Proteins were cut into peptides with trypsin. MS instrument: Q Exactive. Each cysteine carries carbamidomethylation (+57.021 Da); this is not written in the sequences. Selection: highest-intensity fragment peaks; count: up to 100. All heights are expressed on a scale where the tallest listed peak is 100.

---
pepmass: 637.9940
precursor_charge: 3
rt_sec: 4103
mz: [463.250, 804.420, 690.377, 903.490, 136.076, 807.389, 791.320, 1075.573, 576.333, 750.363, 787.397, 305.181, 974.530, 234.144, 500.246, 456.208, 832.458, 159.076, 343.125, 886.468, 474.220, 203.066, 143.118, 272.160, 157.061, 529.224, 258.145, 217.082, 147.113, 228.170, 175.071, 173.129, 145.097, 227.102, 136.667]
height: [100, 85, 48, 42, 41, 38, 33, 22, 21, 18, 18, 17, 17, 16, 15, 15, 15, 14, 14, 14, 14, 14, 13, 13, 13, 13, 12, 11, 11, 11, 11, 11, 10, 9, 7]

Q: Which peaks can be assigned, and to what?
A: 147.113: y1+ | 234.144: y2+ | 305.181: y3+ | 463.250: y5+ | 576.333: y6+ | 690.377: y7+ | 804.420: y8+ | 903.490: y9+ | 974.530: y10+ | 1075.573: y11+ | 203.066: b2+ | 474.220: b5+ | 787.397: y8-NH3+ | 886.468: y9-NH3+ | 343.125: b4-H2O+ | 456.208: b5-H2O+ | 175.071: a2+ | 159.076: int. TG | 217.082: int. DT | 272.160: int. TGL | 136.076: imm. Y

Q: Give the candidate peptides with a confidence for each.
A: SDTGLYSITAVNNLGTASK - 99%

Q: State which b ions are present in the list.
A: b2 and b5.